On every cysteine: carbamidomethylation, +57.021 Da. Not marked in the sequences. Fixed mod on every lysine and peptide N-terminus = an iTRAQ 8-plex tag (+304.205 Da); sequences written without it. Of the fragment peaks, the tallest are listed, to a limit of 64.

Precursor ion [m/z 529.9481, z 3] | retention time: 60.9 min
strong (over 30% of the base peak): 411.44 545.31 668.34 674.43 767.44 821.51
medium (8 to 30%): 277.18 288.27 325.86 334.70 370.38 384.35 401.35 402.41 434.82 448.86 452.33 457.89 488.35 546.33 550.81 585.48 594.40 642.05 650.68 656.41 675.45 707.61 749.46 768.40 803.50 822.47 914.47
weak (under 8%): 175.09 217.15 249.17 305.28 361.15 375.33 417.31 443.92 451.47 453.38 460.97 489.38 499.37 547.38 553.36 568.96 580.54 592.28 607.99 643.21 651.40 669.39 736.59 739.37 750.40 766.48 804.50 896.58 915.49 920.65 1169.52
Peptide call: M[+15.9949]TDVFEGSIIR, probability 0.99
Chemical formula: C62[13C]7H114N17[15N]O22S
Calculated monoisotopic mass: 1586.8281 Da
Precursor error: -3.5 ppm
Intensity explained: 86%
Bond coverage: 10 of 10
Observed mass: 1586.822 Da
Residues the ladder does not order: none
Fragment ions: 175.09 -> y1; 277.18 -> b2²⁺; 288.27 -> y2; 334.70 -> b3²⁺; 384.35 -> b4²⁺ or y3-NH3; 401.35 -> y3; 402.41 -> y7-H2O²⁺; 411.44 -> y7²⁺; 448.86 -> b5-H2O²⁺; 452.33 -> b1; 453.38 -> b1 isotope; 457.89 -> b5²⁺; 460.97 -> y8²⁺; 488.35 -> y4; 489.38 -> y4 isotope; 545.31 -> y5; 546.33 -> y5 isotope; 550.81 -> b7²⁺; 553.36 -> b2; 568.96 -> y10²⁺; 585.48 -> b8-H2O²⁺; 594.40 -> b8²⁺; 642.05 -> b9-H2O²⁺; 650.68 -> b9²⁺; 656.41 -> y6-H2O; 668.34 -> b3; 669.39 -> b3 isotope; 674.43 -> y6; 675.45 -> y6 isotope; 707.61 -> b10²⁺; 749.46 -> b4-H2O; 750.40 -> b4-H2O isotope; 767.44 -> b4; 768.40 -> b4 isotope; 803.50 -> y7-H2O; 821.51 -> y7; 822.47 -> y7 isotope; 896.58 -> b5-H2O; 914.47 -> b5; 915.49 -> b5 isotope; 920.65 -> y8

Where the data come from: Material from Rattus rattus was analysed. Recorded for this sample: material: INS-1E insulinoma cells; strain: INS-1E. The peptides result from digestion with trypsin. Acquired on LTQ Orbitrap Velos with CID. MS2 resolution: low (0.5 m/z tolerance).